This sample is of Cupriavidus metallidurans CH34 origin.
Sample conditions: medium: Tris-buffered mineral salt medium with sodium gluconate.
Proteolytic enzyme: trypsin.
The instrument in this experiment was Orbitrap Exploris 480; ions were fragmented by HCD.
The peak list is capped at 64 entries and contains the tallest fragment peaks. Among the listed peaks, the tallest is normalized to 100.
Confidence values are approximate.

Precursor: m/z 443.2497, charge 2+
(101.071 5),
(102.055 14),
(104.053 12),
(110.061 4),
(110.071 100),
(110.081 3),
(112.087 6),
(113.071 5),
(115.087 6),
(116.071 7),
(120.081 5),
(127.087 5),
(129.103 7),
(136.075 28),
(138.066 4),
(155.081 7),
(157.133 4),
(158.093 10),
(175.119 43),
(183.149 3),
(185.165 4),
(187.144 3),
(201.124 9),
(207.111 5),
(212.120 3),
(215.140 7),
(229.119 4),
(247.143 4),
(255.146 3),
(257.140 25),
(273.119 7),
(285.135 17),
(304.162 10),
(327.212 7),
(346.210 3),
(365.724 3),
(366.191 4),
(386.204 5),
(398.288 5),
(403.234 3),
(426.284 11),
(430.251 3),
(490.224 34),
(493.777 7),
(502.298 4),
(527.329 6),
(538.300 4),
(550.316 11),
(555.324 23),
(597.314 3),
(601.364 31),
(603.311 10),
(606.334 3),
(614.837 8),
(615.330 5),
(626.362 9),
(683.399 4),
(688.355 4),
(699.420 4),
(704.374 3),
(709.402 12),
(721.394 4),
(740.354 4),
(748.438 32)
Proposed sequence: HFVVIDR
ID confidence: 0.99
Monoisotopic mass: 884.4868 Da
Error: -2.2 ppm
Explained intensity: 48%
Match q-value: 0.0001
From protein: (S)-ureidoglycine aminohydrolase cupin domain-containing protein (Rmet_4007, Q1LG51)
Residues: 119-125
Protein's organism: Cupriavidus metallidurans
Measured neutral mass: 884.485 Da
Annotated peaks: 110.071 [imm(H)] | 175.119 [y1] | 748.438 [y6] | 601.364 [y5] | 257.140 [a2] | 285.135 [b2] | 158.093 [y1-17] | 201.124 [internal ID-28] | 273.119 [y2-17] | 112.087 [imm(R-17)] | 120.081 [imm(F)] | 386.204 [y3-17] | 366.191 [b3-18] | 502.298 [y4] | 229.119 [internal ID] | 247.143 [internal FV] | 346.210 [internal FVV] | 403.234 [y3]
Probable second peptide in the scan: RAVVEATLGEER, 3+, precursor 443.91. Ions: 304.162 [y2] | 327.212 [b3] | 426.284 [b4] | 490.224 [y4] | 555.324 [b5] | 603.311 [y5] | 626.362 [b6]